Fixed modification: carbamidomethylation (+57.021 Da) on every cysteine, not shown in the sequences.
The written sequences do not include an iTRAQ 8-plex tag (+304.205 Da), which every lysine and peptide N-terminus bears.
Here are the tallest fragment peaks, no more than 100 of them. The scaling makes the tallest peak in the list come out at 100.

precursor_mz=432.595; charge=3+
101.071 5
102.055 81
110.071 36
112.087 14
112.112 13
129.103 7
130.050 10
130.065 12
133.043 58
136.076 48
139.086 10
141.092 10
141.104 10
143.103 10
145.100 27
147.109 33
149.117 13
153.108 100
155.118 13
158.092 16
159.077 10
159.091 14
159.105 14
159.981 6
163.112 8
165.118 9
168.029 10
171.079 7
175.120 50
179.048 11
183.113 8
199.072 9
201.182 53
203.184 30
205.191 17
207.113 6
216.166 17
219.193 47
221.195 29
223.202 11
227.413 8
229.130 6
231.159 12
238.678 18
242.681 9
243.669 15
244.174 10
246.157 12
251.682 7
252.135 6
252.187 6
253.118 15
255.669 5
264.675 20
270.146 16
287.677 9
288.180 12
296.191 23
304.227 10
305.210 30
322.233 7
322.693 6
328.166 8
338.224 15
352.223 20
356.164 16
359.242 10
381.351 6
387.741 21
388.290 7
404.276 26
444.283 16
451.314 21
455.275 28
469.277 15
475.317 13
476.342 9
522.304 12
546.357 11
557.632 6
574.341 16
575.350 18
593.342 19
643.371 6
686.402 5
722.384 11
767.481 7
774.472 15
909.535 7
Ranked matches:
#1 RLEAYLAR: 99%
Modifications: only the fixed ones
Formula: C51[13C]7H98N17[15N]O15
Theoretical neutral mass: 1294.7664 Da
Share of listed intensity explained: 24%
Cleavages seen: 7 of 7
Observed mass: 1294.763 Da
Order not fixed by the main ion series: none
Labelled peaks: 175.12 (y1 +R) | 246.16 (y2 +A) | 359.24 (y3 +L) | 522.30 (y4 +Y) | 593.34 (y5 +A) | 722.38 (y6 +E) | 231.16 (b1++ +R) | 352.22 (b3++ +LE) | 774.47 (b4 +A) | 387.74 (b4++) | 469.28 (b5++ +Y) | 158.09 (y1-NH3) | 229.13 (y2-NH3) | 686.40 (b3-NH3) | 102.06 (immonium E) | 112.09 (immonium R-NH3) | 136.08 (immonium Y)

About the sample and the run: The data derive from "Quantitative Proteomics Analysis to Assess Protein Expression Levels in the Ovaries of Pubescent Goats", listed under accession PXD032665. The specimen is from Capra hircus. The sample: strain: Anhui white goat; material: ovary; itraq mix: prepubertal and pubertal ovaries. Digestion enzyme: trypsin. Instrument: Q Exactive HF.